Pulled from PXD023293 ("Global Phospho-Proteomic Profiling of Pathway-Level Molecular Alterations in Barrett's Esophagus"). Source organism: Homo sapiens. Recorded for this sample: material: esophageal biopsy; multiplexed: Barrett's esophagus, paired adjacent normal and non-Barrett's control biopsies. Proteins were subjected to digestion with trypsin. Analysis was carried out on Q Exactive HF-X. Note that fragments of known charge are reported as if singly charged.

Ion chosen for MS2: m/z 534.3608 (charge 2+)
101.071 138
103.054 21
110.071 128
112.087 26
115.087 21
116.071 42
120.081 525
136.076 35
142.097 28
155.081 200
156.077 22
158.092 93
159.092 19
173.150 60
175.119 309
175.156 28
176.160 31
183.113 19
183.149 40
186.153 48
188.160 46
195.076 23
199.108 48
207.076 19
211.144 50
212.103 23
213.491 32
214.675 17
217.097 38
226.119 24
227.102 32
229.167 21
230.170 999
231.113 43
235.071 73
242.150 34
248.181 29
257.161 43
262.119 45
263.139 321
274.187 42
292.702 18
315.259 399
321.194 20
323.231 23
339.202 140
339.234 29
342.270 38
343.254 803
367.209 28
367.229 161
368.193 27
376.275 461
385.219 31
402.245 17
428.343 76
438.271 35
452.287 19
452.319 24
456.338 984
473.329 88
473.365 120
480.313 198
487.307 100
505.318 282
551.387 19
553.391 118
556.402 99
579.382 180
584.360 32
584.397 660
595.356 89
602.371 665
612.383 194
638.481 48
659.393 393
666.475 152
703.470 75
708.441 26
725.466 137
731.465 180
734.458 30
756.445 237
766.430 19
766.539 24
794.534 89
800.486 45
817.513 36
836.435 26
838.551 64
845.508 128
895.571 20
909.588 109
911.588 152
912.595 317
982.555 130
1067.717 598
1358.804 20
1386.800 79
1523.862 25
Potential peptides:
  [TMT6plex]-LLPLQVR | fair
  [TMT6plex]-ILPLQVR | speculative
These differ only by I and L, which have the same mass.
Observed mass: 1066.707 Da
Fragment ions for the first candidate:
| m/z | ion |
|---|---|
| 230.170 | whole tag |
| 456.338 | b2 |
| 343.254 | b1 |
| 1067.717 | precursor |
| 315.259 | a1 |
| 175.119 | y1 |
| 612.383 | y5 |
| 666.475 | b4 |
| 339.202 | int PLQ |
| 101.071 | imm Q |
| 725.466 | y6 |
| 553.391 | b3 |
| 158.092 | y1-NH3 |
| 794.534 | b5 |
| 595.356 | y5-NH3 |
| 428.343 | a2 |
| 638.481 | a4 |
| 257.161 | y2-NH3 |
| 274.187 | y2 |
| 438.271 | int PLQV |
| 385.219 | y3-NH3 |
| 112.087 | imm R-NH3 |
| 708.441 | y6-NH3 |
| 766.539 | a5 |
| 452.287 | int LPLQ |
| 402.245 | y3 |